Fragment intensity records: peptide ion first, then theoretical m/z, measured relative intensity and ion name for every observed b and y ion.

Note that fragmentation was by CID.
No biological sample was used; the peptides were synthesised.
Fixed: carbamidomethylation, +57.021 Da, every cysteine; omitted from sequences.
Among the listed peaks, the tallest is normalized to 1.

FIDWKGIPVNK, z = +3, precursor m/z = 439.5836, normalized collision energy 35
-----
229.142/0.15 y4++
261.160/0.16 b2
285.684/0.03 y5++
345.684/0.01 b5++
360.224/0.01 y3
376.187/0.12 b3
378.242/0.01 y7++
430.737/0.14 b7++
457.277/0.33 y4
471.282/0.40 y8++
528.795/1.00 y9++
562.266/0.01 b4
585.338/0.11 y10++
585.819/0.07 b10++
627.382/0.05 y6
690.361/0.01 b5
747.382/0.04 b6
860.466/0.04 b7
-----

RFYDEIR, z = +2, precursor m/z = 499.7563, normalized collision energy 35
-----
175.119/0.10 y1
288.203/0.94 y2
417.246/0.44 y3
467.240/0.01 b3
532.273/0.02 y4
582.267/0.64 b4
695.336/0.04 y5
711.310/1.00 b5
824.394/0.13 b6
842.404/0.08 y6
-----

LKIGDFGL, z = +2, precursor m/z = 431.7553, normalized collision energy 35
-----
132.102/0.02 y1
189.123/0.04 y2
242.186/0.43 b2
336.192/0.06 y3
337.697/0.02 b6++
355.270/0.05 b3
366.208/0.02 b7++
412.292/0.05 b4
451.219/0.04 y4
508.240/0.05 y5
527.319/0.07 b5
621.324/1.00 y6
674.387/0.07 b6
731.409/0.11 b7
749.419/0.09 y7
-----

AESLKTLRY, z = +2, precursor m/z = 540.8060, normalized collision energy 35
-----
182.081/0.04 y1
201.087/0.13 b2
288.119/0.13 b3
338.182/0.06 y2
340.708/0.10 y5++
397.250/0.04 y6++
401.203/0.03 b4
440.766/1.00 y7++
450.269/0.41 b8++
451.266/0.11 y3
505.287/0.11 y8++
529.298/0.02 b5
552.314/0.60 y4
630.346/0.04 b6
680.409/0.47 y5
743.430/0.01 b7
793.493/0.11 y6
880.525/0.21 y7
899.531/0.02 b8
-----

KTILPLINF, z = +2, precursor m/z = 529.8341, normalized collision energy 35
-----
166.086/0.10 y1
230.150/0.02 b2
280.129/0.42 y2
343.234/0.09 b3
390.273/0.05 b7++
393.213/0.09 y3
447.295/0.12 b8++
456.318/1.00 b4
506.297/0.04 y4
553.371/0.03 b5
603.350/0.97 y5
666.455/0.19 b6
716.434/0.12 y6
779.539/0.83 b7
893.582/0.34 b8
-----

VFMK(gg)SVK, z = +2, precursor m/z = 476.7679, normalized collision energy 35
-----
147.113/0.03 y1
246.181/0.04 y2
247.144/0.29 b2
333.213/0.14 y3
354.181/0.06 b5++
378.185/0.02 b3
427.234/0.21 y6++
575.351/0.28 y4
620.322/0.06 b4
706.392/1.00 y5
707.354/0.31 b5
806.423/0.10 b6
853.460/0.12 y6
-----

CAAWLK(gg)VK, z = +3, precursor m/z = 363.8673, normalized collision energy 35
-----
147.113/0.07 y1
232.075/0.03 b2
244.663/0.06 y3++
246.181/0.39 y2
301.205/0.04 y4++
303.112/0.06 b3
394.245/0.03 y5++
422.710/0.20 b6++
429.763/0.05 y6++
472.245/0.03 b7++
488.319/1.00 y3
489.191/0.21 b4
601.403/0.03 y4
602.276/0.13 b5
-----

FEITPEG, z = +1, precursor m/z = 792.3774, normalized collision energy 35
-----
277.118/0.08 b2
302.135/1.00 y3
390.202/0.04 b3
403.182/0.21 y4
491.250/0.44 b4
516.266/0.09 y5
588.303/0.03 b5
717.345/0.17 b6
-----

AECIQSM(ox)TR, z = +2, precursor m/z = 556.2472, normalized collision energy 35
-----
175.119/0.04 y1
201.087/0.07 b2
276.167/0.14 y2
361.118/0.32 b3
423.202/0.09 y3
456.207/1.00 y7++
474.202/0.19 b4
510.234/0.51 y4
520.729/0.07 y8++
602.260/0.20 b5
638.293/0.66 y5
689.292/0.06 b6
751.377/0.25 y6
836.328/0.08 b7
911.407/0.20 y7
937.375/0.03 b8
-----

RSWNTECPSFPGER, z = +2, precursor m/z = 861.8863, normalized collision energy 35
-----
361.183/0.01 y3
430.220/0.03 b3
458.236/0.33 y4
475.213/0.01 y8++
516.222/0.01 b8++
539.735/0.01 y9++
544.263/0.09 b4
605.304/0.11 y5
633.272/0.01 b10++
645.310/0.07 b5
647.280/0.01 y11++
681.798/0.02 b11++
692.336/0.06 y6
740.320/0.03 y12++
774.353/0.76 b6
789.389/0.41 y7
934.384/0.32 b7
949.420/1.00 y8
1031.436/0.02 b8
1078.462/0.08 y9
1118.468/0.20 b9
1179.510/0.12 y10
1265.537/0.76 b10
1293.553/0.06 y11
1419.611/0.04 b12
1479.632/0.12 y12
1548.654/0.55 b13
1566.664/0.20 y13
-----

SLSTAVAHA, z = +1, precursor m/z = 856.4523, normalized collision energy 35
-----
298.151/0.15 y3
389.203/0.02 b4
397.219/0.11 y4
460.240/0.02 b5
468.257/0.05 y5
559.309/0.08 b6
569.304/0.09 y6
630.346/0.13 b7
656.336/0.16 y7
767.405/1.00 b8
769.420/0.04 y8
-----

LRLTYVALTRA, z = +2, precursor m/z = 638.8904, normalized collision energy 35
-----
270.192/0.19 b2
460.288/0.14 y4
484.324/0.05 b4
516.316/0.05 b9++
531.325/0.29 y5
582.348/0.19 y10++
594.367/0.43 b10++
630.393/0.43 y6
647.388/0.05 b5
746.456/0.24 b6
793.457/0.38 y7
817.493/0.48 b7
894.504/0.52 y8
930.577/0.43 b8
1007.588/1.00 y9
1031.625/0.19 b9
-----

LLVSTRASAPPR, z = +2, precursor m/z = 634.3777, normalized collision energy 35
-----
227.175/0.21 b2
272.172/0.06 y2
326.244/0.04 b3
369.224/0.47 y3
377.720/0.04 y7++
414.751/0.02 b8++
428.243/0.06 y8++
440.262/0.19 y4
450.269/0.06 b9++
471.759/0.11 y9++
498.795/0.04 b10++
521.294/0.19 y10++
527.294/0.26 y5
547.322/0.06 b11++
577.836/0.13 y11++
598.331/0.51 y6
670.425/0.34 b6
741.462/0.08 b7
754.432/0.02 y7
828.494/0.17 b8
855.480/0.04 y8
899.531/1.00 b9
942.512/0.04 y9
996.584/0.06 b10
1041.580/0.04 y10
1093.636/0.19 b11
-----

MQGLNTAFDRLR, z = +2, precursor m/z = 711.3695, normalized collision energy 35
-----
260.106/0.12 b2
288.203/0.31 y2
317.128/0.19 b3
389.222/0.03 y6++
430.212/0.07 b4
439.746/0.06 y7++
444.304/1.00 y3
496.767/0.08 y8++
544.255/0.05 b5
553.309/0.13 y9++
559.331/0.06 y4
567.772/0.02 b10++
581.820/0.31 y10++
624.314/0.02 b11++
645.302/0.04 b6
645.849/0.22 y11++
716.340/0.02 b7
777.437/0.05 y6
863.408/0.02 b8
878.484/0.04 y7
978.435/0.26 b9
992.527/0.14 y8
1134.536/0.11 b10
1162.633/0.09 y10
1247.620/0.18 b11
-----